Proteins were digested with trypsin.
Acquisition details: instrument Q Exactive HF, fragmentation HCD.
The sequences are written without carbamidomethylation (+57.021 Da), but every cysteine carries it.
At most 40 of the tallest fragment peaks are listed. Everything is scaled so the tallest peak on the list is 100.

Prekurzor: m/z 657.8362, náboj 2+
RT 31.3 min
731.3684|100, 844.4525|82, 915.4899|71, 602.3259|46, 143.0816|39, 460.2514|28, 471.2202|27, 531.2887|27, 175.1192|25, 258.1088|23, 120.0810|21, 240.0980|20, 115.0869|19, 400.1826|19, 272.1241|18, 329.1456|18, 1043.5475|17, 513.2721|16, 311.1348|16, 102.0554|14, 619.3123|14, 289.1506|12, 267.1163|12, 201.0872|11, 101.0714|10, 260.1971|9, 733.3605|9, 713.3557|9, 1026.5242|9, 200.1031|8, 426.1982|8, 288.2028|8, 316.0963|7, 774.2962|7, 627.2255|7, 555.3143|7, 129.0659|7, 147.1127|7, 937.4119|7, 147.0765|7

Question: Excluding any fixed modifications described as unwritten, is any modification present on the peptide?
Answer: No reportable modification.

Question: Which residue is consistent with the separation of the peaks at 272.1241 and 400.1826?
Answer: The gap is 128.0585, which matches glutamine (Q), residue mass 128.0586.

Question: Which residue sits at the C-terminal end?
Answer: Arginine [R].

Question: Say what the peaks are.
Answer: 101.0714 is immonium Q; 102.0554 is immonium E; 115.0869 is a2; 129.0659 is int(AG); 143.0816 is b2; 175.1192 is y1; 200.1031 is int(QA); 201.0872 is int(AE); 240.0980 is int(EQ-H2O); 258.1088 is int(EQ); 272.1241 is b3; 311.1348 is int(AEQ-H2O); 329.1456 is int(AEQ); 400.1826 is b4; 460.2514 is y4; 471.2202 is b5; 531.2887 is y5; 602.3259 is y6; 731.3684 is y7; 844.4525 is y8; 915.4899 is y9; 1026.5242 is y10-NH3; 1043.5475 is y10

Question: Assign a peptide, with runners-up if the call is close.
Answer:
- AAEQAIEAAGIDR [99%]